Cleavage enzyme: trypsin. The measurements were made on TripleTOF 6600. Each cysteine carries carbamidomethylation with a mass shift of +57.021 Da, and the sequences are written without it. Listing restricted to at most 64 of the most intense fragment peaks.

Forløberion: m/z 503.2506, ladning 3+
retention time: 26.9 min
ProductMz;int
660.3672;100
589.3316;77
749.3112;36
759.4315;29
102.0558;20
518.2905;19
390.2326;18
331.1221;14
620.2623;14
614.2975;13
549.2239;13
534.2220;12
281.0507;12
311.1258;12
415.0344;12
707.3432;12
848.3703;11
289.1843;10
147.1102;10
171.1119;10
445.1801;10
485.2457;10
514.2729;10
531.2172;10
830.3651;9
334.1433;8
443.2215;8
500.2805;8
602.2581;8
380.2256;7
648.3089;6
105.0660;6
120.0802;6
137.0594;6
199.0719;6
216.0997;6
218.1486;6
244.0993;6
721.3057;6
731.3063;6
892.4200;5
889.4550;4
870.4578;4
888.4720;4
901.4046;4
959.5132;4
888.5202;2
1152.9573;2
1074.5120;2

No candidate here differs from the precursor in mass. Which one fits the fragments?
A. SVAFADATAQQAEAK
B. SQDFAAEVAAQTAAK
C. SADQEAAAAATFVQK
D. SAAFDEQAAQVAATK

Pick B, SQDFAAEVAAQTAAK.

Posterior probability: 99%
Interpreted peaks:
mz,ion
660.3672,y7
589.3316,y6
749.3112,b7
759.4315,y8
102.0558,immonium E
518.2905,y5
390.2326,y4
331.1221,b3
620.2623,b6
549.2239,b5
848.3703,b8
289.1843,y3
147.1102,y1
171.1119,int VA
531.2172,b5-H2O
830.3651,b8-H2O
500.2805,y5-H2O
602.2581,b6-H2O
380.2256,y8²⁺
120.0802,immonium F
199.0719,b2-NH3
216.0997,b2
218.1486,y2
721.3057,a7
731.3063,b7-H2O
870.4578,y9-H2O
888.4720,y9
901.4046,b9-H2O
959.5132,y10